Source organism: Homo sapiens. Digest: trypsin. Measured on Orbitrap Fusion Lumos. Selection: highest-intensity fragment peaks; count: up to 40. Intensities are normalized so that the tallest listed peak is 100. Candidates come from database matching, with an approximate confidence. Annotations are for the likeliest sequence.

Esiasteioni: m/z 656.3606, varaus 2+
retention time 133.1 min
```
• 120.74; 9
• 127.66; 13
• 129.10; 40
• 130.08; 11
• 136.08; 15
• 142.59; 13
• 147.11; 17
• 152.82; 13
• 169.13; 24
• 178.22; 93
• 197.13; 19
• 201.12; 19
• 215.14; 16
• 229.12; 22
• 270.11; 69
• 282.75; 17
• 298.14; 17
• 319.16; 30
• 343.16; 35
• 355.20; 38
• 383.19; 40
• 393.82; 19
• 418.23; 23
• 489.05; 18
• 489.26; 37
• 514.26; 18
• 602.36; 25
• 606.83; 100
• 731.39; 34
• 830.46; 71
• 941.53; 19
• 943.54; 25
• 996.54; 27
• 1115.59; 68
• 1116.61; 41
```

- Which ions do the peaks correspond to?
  {"y1-H2O": 129.10, "y1-NH3": 130.08, "y1": 147.11, "a2": 169.13, "b2": 197.13, "internal-DI-CO": 201.12, "internal-DI": 229.12, "internal-PGD": 270.11, "y3": 319.16, "internal-AVGD": 343.16, "internal-PGDI": 383.19, "y4": 418.23, "y5": 489.26, "y6": 602.36, "y12²⁺": 606.83, "y7": 731.39, "y8": 830.46, "y9": 943.54, "y11": 1115.59}

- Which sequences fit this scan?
  VPGDIVEIAVGDK
Confidence: high, 99%
Alternatives: none close

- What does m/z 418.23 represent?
  Assignment for m/z 418.23: y4, i.e. the last 4 residues (VGDK), charge 1+.